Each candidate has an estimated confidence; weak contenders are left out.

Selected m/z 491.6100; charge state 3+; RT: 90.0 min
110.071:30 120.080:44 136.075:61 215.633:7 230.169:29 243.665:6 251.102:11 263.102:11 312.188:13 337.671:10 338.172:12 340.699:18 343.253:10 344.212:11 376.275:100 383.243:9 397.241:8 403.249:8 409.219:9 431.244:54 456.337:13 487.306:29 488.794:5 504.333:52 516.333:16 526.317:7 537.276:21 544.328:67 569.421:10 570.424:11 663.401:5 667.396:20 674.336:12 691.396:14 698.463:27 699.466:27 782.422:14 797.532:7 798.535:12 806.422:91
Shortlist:
* (tmt)-NSLFDYQK(tmt) (99%)
Formula: C62[13C]8H107N13[15N]2O19 | Mass error: +0.3 ppm | Share of listed intensity explained: 69% | From protein: Fibrinogen alpha chain (FGA, A0ABI7Z0H7) | Protein's organism: Felis catus | Order not fixed by the main ion series: none
Matched peaks: F immonium (120.08), Y immonium (136.08), whole tag (230.17), int(FD) (263.10), b1 (344.21), y1 (376.28), a2 (403.25), b2 (431.24), y2-NH3 (487.31), y2 (504.33), a3 (516.33), b3-H2O (526.32), b3 (544.33), a4 (663.40), y3 (667.40), b4 (691.40), y4 (782.42), b5 (806.42)
Probable co-eluting peptide: (tmt)-LILEVHQFSR, 3+, precursor 490.96. Ions: y3 (409.22), b2 (456.34), y4 (537.28), b3 (569.42), y5 (674.34), b4 (698.46), b5 (797.53)

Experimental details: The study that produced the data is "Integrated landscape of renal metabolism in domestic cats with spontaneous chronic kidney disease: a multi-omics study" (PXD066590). organism=Felis catus. Sample conditions: material: kidney cortex. The protein sample was treated with trypsin for digestion. The instrument in this experiment was Orbitrap Fusion Lumos.